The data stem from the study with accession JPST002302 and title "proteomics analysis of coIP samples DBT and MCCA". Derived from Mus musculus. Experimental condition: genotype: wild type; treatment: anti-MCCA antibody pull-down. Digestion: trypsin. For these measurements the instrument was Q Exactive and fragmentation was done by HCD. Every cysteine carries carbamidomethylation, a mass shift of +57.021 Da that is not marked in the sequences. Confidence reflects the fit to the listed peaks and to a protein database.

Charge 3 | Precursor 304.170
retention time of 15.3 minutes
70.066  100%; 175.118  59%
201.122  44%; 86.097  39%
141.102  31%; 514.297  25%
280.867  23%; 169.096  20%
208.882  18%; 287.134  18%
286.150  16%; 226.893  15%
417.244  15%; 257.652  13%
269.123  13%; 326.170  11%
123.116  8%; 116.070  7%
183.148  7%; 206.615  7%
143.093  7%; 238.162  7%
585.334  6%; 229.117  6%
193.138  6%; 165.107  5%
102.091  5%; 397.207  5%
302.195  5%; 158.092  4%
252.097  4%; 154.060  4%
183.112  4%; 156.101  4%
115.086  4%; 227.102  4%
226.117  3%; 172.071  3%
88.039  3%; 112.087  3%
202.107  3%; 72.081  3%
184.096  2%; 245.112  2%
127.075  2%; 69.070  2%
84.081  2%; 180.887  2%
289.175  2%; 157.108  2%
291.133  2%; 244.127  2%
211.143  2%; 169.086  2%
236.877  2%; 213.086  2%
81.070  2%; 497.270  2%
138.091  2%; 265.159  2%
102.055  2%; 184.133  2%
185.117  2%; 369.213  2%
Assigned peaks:
* 175.12 = y1+ +R
* 417.24 = y3+ +IE
* 514.30 = y4+ +P
* 257.65 = y4++
* 585.33 = y5+ +A
* 229.12 = b2+ +DL
* 326.17 = b3+ +P
* 397.21 = b4+ +A
* 157.11 = y1-H2O+
* 158.09 = y1-NH3+
* 286.15 = y2-H2O+
* 287.13 = y2-NH3+
* 497.27 = y4-NH3+
* 88.04 = a1+
* 201.12 = a2+
* 369.21 = a4+
* 141.10 = int PA-CO
* 169.10 = int PA
* 183.15 = int LP-CO
* 211.14 = int LP
* 70.07 = immonium P
* 86.10 = immonium L/I
* 102.06 = immonium E
* 112.09 = immonium R-NH3
Candidates, best first: {"DLPAPIER": "98%"}
Modifications: none; Share of listed intensity explained: 69%; Cleavages seen: 5 of 7